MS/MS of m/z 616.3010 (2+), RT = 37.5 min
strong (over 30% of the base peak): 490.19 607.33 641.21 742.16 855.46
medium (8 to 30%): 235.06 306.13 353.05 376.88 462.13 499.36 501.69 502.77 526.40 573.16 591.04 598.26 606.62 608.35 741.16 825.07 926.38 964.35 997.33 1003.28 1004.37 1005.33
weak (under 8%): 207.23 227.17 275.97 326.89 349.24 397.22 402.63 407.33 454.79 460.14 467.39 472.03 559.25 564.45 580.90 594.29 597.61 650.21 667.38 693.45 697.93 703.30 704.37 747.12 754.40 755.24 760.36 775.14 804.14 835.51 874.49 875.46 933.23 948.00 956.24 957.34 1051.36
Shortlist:
* AYAALTDEESR[+6.0201]	very high
PTMs: a heavy SILAC label on R11; Theoretical neutral mass: 1230.5824 Da; Matched intensity: 62%; Backbone bonds with an ion: 10 of 10; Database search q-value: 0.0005; Species: Mus musculus; Order not fixed by the main ion series: none
What each peak is: {"607.33": "precursor-H2O^2+", "742.16": "y6", "855.46": "y7", "641.21": "y5", "490.19": "b5", "926.38": "y8", "997.33": "y9", "591.04": "b6", "376.88": "b4", "573.16": "b6-H2O", "964.35": "b9", "235.06": "b2", "526.40": "y4", "499.36": "y9^2+", "306.13": "b3", "1051.36": "b10", "397.22": "y3", "580.90": "y10^2+", "349.24": "a4", "835.51": "b8"}

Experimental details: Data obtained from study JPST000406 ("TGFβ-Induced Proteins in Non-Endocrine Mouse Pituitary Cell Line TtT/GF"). Biological source: Mus musculus. Experimental condition: strain: TtT/GF; material: cultured cells; silac mix: vehicle (light) and SB431542 TGFβ receptor I inhibitor (heavy); fraction: fraction 2. The peptides result from digestion with trypsin. Which instrument? LTQ Orbitrap. Fragment m/z values are accurate only to about 0.5.